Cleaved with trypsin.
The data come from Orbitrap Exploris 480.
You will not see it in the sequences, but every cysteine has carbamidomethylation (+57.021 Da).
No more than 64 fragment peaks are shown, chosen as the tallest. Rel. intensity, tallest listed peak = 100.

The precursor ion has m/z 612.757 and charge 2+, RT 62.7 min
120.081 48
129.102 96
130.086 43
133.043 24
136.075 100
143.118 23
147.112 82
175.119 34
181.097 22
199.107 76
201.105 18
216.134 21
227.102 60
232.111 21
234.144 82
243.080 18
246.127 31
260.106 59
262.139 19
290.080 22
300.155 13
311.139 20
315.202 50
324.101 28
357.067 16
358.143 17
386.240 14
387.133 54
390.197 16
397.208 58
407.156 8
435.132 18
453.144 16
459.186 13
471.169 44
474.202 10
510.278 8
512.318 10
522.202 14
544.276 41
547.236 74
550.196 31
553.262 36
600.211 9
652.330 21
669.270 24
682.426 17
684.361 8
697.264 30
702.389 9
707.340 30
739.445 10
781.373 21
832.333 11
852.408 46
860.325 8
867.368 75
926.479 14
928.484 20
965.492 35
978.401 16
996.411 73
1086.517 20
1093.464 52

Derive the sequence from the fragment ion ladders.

Precursor: m/z 612.757; charge: 2+; neutral mass: 1223.499 Da.

Beginning at water plus a proton (19.018), read the y ions from the C-terminus:
y1 147.112: +128.094 = K
y2 234.144: +87.032 = S
y3 397.208: +163.064 = Y
y4 544.276: +147.068 = F
y5 707.340: +163.064 = Y
y6 867.368: +160.028 = C(+57.02)
y7 996.411: +129.043 = E
y8 1093.464: +97.053 = P
Going from the last y ion to the whole peptide (MH+): 131.04 = M

Answer: the peptide is MPECYFYSK, with calculated mass 1223.499 Da.

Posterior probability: 0.99
Annotated peaks: y(1) 147.112; y(2) 234.144; y(3) 397.208; y(4) 544.276; y(5) 707.340; y(6) 867.368; y(7) 996.411; y(8) 1093.464; y(8)^2 547.236; b(3) 358.143; y(1)-18 129.102; y(1)-17 130.086; y(2)-18 216.134; y(7)-18 978.401; a(2) 201.105; int(PE-28) 199.107; int(PE) 227.102; int(EC) 290.080; int(YF) 311.139; int(CY) 324.101; int(PEC) 387.133; int(ECY-18) 435.132; int(ECY) 453.144; int(CYF) 471.169; int(YFY) 474.202; int(PECY) 550.196; int(ECYF) 600.211; int(PECYF) 697.264; int(PECYFY) 860.325; imm. F 120.081; imm. C(cam) 133.043; imm. Y 136.075